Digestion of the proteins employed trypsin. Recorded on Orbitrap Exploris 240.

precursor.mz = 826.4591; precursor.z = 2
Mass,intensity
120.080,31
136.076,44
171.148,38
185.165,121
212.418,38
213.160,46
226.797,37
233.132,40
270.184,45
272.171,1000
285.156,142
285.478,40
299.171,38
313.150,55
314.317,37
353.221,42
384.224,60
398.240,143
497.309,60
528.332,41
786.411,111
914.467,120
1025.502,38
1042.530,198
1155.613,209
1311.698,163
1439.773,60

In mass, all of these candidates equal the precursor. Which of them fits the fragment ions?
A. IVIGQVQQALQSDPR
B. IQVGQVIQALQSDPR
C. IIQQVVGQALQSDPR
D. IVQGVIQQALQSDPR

Answer: D, IVQGVIQQALQSDPR.

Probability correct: 0.99
Peak identities: a2+ (185.165) | b2+ (213.160) | int GVI (270.184) | y2+ (272.171) | int VQG (285.156) | int VQGV (384.224) | b4+ (398.240) | b5+ (497.309) | y7+ (786.411) | y8+ (914.467) | y9-NH3+ (1025.502) | y9+ (1042.530) | y10+ (1155.613) | y12+ (1311.698) | y13+ (1439.773)